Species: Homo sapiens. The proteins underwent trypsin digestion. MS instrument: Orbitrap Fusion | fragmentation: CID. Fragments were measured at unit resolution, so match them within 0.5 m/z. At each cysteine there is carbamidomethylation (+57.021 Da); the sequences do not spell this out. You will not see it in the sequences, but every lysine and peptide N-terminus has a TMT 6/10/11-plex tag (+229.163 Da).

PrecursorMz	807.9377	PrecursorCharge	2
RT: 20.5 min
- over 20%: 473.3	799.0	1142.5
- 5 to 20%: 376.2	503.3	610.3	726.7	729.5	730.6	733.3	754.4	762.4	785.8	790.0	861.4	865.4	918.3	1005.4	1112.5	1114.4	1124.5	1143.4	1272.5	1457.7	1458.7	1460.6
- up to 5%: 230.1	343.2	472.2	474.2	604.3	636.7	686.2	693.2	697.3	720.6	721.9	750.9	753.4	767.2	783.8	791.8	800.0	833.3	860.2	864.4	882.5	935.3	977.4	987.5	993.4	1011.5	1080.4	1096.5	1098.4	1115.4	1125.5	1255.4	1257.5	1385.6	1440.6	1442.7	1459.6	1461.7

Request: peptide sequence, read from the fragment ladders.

The precursor appears at m/z 807.9377 with charge 2+; its neutral mass is 1613.861 Da.

y ions in order from the C-terminus, measured from water plus a proton (19.018):
y1 376.2: +357.2 = K(+229.16)
y2 473.3: +97.1 = P
y3 610.3: +137.0 = H
y4 697.3: +87.0 = S
y5 754.4: +57.1 = G
y6 882.5: +128.1 = Q
y7 1011.5: +129.0 = E
y8 1112.5: +101.0 = T
y9 1272.5: +160.0 = C(+57.02)
Whole peptide (MH+) minus the last y ion: 342.4 = L/I with the terminal +229.16

The b ions, taken from the N-terminus, build up from a proton (1.007):
b1 343.2: +342.2 = L/I with the terminal +229.16
b2 503.3: +160.1 = C(+57.02)
b3 604.3: +101.0 = T
b4 733.3: +129.0 = E
b5 861.4: +128.1 = Q
b6 918.3: +56.9 = G
b7 1005.4: +87.1 = S
b8 1142.5: +137.1 = H
MH+ - H2O - last b ion: 454.4 = possibly K(+229.16) + P

The matched peptide is LCTEQGSHPK, calculated mass 1613.860 Da. Note that the steps do not separate L from I.

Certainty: 0.99
Labelled peaks:
y1: 376.2
y2: 473.3
y3: 610.3
y4: 697.3
y5: 754.4
y6: 882.5
y7: 1011.5
y8: 1112.5
y9: 1272.5
y9++: 636.7
b1: 343.2
b2: 503.3
b3: 604.3
b4: 733.3
b5: 861.4
b6: 918.3
b7: 1005.4
b8: 1142.5
y6-H2O: 864.4
y6-NH3: 865.4
y7-H2O: 993.4
b7-H2O: 987.5
b8-H2O: 1124.5
a8: 1114.4
precursor-H2O++: 799.0
y2 M+1: 474.2
b8 M+1: 1143.4